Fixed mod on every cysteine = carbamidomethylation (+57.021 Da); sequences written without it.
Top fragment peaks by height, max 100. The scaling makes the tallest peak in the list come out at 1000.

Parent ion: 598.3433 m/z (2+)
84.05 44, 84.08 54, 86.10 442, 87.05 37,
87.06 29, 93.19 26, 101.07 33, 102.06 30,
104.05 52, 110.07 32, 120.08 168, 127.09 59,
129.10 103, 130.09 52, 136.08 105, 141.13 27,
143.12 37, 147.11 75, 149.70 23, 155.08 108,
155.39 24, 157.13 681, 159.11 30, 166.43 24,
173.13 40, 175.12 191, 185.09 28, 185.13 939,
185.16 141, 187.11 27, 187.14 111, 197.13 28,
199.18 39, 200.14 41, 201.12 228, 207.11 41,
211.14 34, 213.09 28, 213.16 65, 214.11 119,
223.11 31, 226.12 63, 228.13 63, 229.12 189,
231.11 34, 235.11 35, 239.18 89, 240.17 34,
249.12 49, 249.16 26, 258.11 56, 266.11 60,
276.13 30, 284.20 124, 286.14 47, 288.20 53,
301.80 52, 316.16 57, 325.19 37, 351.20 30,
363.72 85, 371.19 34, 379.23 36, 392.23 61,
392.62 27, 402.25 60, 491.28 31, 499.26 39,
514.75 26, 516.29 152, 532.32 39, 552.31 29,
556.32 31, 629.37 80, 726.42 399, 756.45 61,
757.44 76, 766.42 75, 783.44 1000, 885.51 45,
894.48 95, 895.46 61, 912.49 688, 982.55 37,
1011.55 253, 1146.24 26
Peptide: ALVEGPLNNLR - near certain
PTMs: none | Monoisotopic mass: 1194.6721 Da | Precursor mass error: -0.0 ppm | Matched intensity: 72% | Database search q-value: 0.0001 | Protein match: Regulator of nonsense transcripts 1 (Upf1, Q9EPU0) | Location: 903-913
Peak assignments: 783.44: y(7) | 185.13: b(2) | 912.49: y(8) | 157.13: a(2) | 86.10: imm(L/I) | 726.42: y(6) | 1011.55: y(9) | 201.12: internal VE-CO | 175.12: y(1) | 229.12: internal VE | 516.29: y(4) | 185.16: internal LV-CO | 284.20: b(3) | 155.08: internal GP | 894.48: y(8)-H2O | 363.72: y(6)^2+ | 629.37: y(5) | 766.42: y(7)-NH3 | 213.16: internal LV | 228.13: internal LN | 895.46: y(8)-NH3 | 392.23: y(7)^2+ | 402.25: y(3) | 127.09: internal GP-CO | 288.20: y(2) | 286.14: internal VEG | 84.05: imm(E-H2O) | 200.14: internal LN-CO | 499.26: y(4)-NH3 | 325.19: internal PLN | 211.14: internal PL | 102.06: imm(E) | 87.06: imm(N)

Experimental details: Species listed for the study: Bos taurus and Mus musculus. Sample details: material: retina serial section; section number: 3. Protein cleavage by trypsin. MS/MS on Q Exactive HF, fragmentation by HCD.